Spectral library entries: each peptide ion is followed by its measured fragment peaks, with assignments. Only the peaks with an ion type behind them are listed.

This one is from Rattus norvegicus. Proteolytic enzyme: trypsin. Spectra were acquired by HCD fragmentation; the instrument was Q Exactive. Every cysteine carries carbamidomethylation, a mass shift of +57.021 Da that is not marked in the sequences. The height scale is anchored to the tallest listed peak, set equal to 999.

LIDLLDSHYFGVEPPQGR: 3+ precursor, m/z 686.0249
175.119	116	y1
199.181	999	a2
227.175	211	b2
340.126	89	internal-DSH
342.202	448	b3
388.163	73	internal-SHY
427.293	53	a4
455.288	61	b4
457.253	102	y4
503.189	70	internal-DSHY
537.277	69	y5-NH3
554.304	832	y5
643.815	68	y11^2+
683.346	203	y6
744.848	67	y13^2+
801.387	64	y14^2+
839.434	351	y8
857.930	48	y15^2+
915.441	146	y16^2+
986.503	395	y9
1149.565	266	y10
1286.617	46	y11
1488.672	77	y13
Posterior probability: 99%

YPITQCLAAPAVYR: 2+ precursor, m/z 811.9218
169.098	38	internal-AP
175.119	190	y1
183.149	341	internal-PI-CO
185.129	37	internal-LA
197.129	30	internal-IT-H2O
211.144	258	internal-PI
212.104	53	internal-TQ-H2O
215.139	31	internal-IT
230.114	103	internal-TQ
233.129	394	a2
261.123	617	b2
263.139	151	internal-VY
268.166	69	internal-PAV
294.182	98	internal-PIT-H2O
312.192	149	internal-PIT
321.155	36	y2-NH3
338.183	74	y2
356.195	58	b3-H2O
374.208	149	b3
390.144	46	internal-TQC
422.241	48	y8-NH3^2+
437.253	54	y3
440.251	101	internal-PITQ
457.248	76	b4-H2O
475.254	148	b4
585.305	40	b5-H2O
588.311	46	y5-NH3
603.310	95	b5
605.340	559	y5
625.319	29	y11^2+
676.377	351	y6
713.369	52	internal-PITQCL
721.378	31	y13-H2O^2+
730.387	126	y13^2+
747.414	560	y7
763.342	54	b6
802.916	55	precursor-H2O^2+
860.498	371	y8
876.435	35	b7
947.461	62	b8
1018.504	34	b9
1020.527	683	y9
1131.553	78	y10-NH3
1148.589	489	y10
1232.615	45	y11-NH3
1249.633	999	y11
1362.718	300	y12
1459.778	34	y13
Posterior probability: 99%

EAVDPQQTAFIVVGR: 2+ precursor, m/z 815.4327
173.092	276	a2
175.119	299	y1
183.077	229	b2-H2O
185.093	60	internal-DP-CO
185.166	120	internal-IV-CO
187.109	63	internal-VD-CO
201.087	563	b2
213.088	89	internal-DP
213.160	118	internal-IV
215.104	178	internal-VD
226.119	560	internal-PQ
232.140	335	y2
282.145	154	b3-H2O
300.158	103	b3
331.209	258	y3
341.147	61	internal-DPQ
354.177	254	internal-PQQ
397.172	76	b4-H2O
415.184	125	b4
430.279	299	y4
543.364	167	y5
599.828	97	y11-NH3^2+
608.339	311	y11^2+
690.431	241	y6
761.460	333	y7
862.520	456	y8
973.551	78	y9-NH3
990.570	580	y9
1118.636	110	y10
1215.688	999	y11
1330.701	251	y12
Posterior probability: 99%

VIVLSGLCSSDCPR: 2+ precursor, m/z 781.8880
175.119	672	y1
185.165	632	a2
213.160	999	b2
240.135	263	internal-LSG-H2O
258.145	347	internal-LSG
272.170	162	y2
312.229	429	b3
326.243	106	internal-IVL
432.198	155	y3
721.300	183	y6
881.321	409	y7
929.523	112	b9
1051.431	465	y9
1138.459	880	y10
1251.548	508	y11
1350.607	280	y12
Posterior probability: 99%

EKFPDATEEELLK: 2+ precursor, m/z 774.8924
147.113	802	y1
240.134	474	b2-H2O
242.185	91	y2-H2O
258.144	273	b2
260.198	307	y2
373.282	170	y3
387.202	170	b3-H2O
405.212	636	b3
515.249	226	y9-H2O^2+
572.789	90	y10^2+
646.332	103	y11^2+
932.489	94	y8
1047.509	176	y9
1144.573	999	y10
1291.634	239	y11
Posterior probability: 99%

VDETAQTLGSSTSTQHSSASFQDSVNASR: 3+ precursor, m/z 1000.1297
175.119	282	y1
187.108	294	a2
200.103	239	internal-AQ
215.103	999	b2
245.077	487	internal-DE
262.151	225	y2
283.140	164	internal-TAQ-H2O
301.152	340	internal-TAQ
328.114	498	internal-DET-H2O
333.186	150	y3
344.147	575	b3
346.125	478	internal-DET
417.160	355	internal-DETA
427.185	283	b4-H2O
445.192	548	b4
447.232	389	y4
488.236	227	a5
498.221	421	b5-H2O
516.230	537	b5
546.300	171	y5
626.268	171	b6-H2O
633.331	994	y6
644.289	239	b6
727.323	461	b7-H2O
745.329	292	b7
748.353	460	y7
840.407	255	b8-H2O
876.404	407	y8
1023.481	385	y9
1070.973	842	y21^2+
1110.513	743	y10
1127.517	299	y22^2+
1169.535	165	y23-NH3^2+
1178.038	406	y23^2+
1181.539	396	y11
1233.552	327	y24-NH3^2+
1242.060	336	y24^2+
1268.578	625	y12
1355.612	893	y13
1492.663	640	y14
Posterior probability: 99%